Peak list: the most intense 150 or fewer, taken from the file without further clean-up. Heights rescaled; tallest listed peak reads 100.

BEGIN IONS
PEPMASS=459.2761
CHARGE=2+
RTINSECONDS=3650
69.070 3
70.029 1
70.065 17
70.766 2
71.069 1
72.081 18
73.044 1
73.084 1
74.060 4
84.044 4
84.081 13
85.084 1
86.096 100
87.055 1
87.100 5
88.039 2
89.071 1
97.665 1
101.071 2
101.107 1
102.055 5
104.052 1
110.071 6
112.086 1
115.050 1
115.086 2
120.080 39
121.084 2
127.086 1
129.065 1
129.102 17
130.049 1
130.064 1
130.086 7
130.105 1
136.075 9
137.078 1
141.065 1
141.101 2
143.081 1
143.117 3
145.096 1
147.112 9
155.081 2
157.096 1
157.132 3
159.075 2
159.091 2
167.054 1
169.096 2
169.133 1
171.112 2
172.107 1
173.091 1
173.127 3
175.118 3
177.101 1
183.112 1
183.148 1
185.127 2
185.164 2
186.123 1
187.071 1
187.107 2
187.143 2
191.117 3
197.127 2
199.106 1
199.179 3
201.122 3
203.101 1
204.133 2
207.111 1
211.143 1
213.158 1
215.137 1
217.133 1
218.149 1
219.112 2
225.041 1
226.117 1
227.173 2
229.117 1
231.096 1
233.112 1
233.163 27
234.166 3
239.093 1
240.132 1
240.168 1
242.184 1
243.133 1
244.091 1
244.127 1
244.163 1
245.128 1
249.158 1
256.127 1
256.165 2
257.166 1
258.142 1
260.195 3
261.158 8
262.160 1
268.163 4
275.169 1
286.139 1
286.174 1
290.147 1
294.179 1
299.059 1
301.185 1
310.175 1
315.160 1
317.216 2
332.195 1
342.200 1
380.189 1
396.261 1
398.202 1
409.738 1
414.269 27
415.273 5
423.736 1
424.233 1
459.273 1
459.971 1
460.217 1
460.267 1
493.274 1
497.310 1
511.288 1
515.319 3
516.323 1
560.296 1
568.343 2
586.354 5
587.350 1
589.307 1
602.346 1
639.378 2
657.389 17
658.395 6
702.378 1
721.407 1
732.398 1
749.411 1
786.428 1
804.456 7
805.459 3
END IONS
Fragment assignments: y(1) 147.112, y(2) 260.195, y(3) 317.216, y(4) 414.269, y(5) 515.319, y(6) 586.354, y(7) 657.389, y(8) 804.456, b(2) 261.158, b(3) 332.195, y(1)-H2O 129.102, y(1)-NH3 130.086, y(2)-H2O 242.184, y(4)-H2O 396.261, y(5)-H2O 497.310, y(5)-H2O²⁺ 249.158, y(6)-H2O 568.343, y(7)-H2O 639.378, a(2) 233.163, precursor²⁺ 459.273, int AA-CO 115.086, int PG-CO 127.086, int AA 143.081, int GL-CO 143.117, int AT-CO 145.096, int PG 155.081, int GL 171.112, int AT 173.091, int FA-CO 191.117, int TP 199.106, int FA 219.112, int AAT-H2O 226.117, int AAT 244.127, int TPG 256.127, int PGL 268.163, int FAA 290.147, imm. P 70.065, imm. T 74.060, imm. K-NH3 84.081, imm. L/I 86.096, imm. K 101.107, imm. F 120.080, imm. P M+1 71.069, imm. K-NH3 M+1 85.084, imm. L/I M+1 87.100, imm. F M+1 121.084, a(2) M+1 234.166, b(2) M+1 262.160, y(4) M+1 415.273, y(5) M+1 516.323, y(7) M+1 658.395, y(8) M+1 805.459
Suggested sequence: IFAATPGLK
ID confidence: 0.99
Mods: none; Chemical formula: C44H72N10O11; Theoretical neutral mass: 916.5382 Da; Share of listed intensity explained: 71%; Bonds covered: 8 of 8; Order taken from the database: none

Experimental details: Sample conditions: organism: Homo sapiens; material: dental calculus (archaeological). The enzyme used for digestion was trypsin. Instrument used: Q Exactive Plus. Fragmentation used: HCD.